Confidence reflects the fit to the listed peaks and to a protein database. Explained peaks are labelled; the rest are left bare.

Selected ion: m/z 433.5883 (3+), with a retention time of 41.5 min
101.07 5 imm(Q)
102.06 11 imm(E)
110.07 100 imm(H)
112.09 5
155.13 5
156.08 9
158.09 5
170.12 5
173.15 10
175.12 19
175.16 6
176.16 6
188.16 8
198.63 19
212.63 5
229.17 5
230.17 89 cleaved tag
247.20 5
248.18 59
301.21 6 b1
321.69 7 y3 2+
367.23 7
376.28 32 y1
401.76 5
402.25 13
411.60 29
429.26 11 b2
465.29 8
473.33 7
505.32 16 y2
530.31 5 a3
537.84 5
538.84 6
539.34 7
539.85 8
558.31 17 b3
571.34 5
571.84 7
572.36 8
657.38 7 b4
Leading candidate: (+229.16)-AQEVHEK(+229.16) (0.99)
Explained intensity: 52%
Cleavages seen: 6 of 6
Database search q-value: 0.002
Specificity: one end was not made by the enzyme
Order not fixed by the main ion series: none

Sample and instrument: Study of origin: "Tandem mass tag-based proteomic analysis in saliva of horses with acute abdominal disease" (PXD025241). In terms of species, the sample is from Equus caballus. Conditions of this sample: material: saliva; mixed conditions: acute abdominal disease and healthy horses with pooled internal standard. enzyme=trypsin. Which instrument? Q Exactive Plus.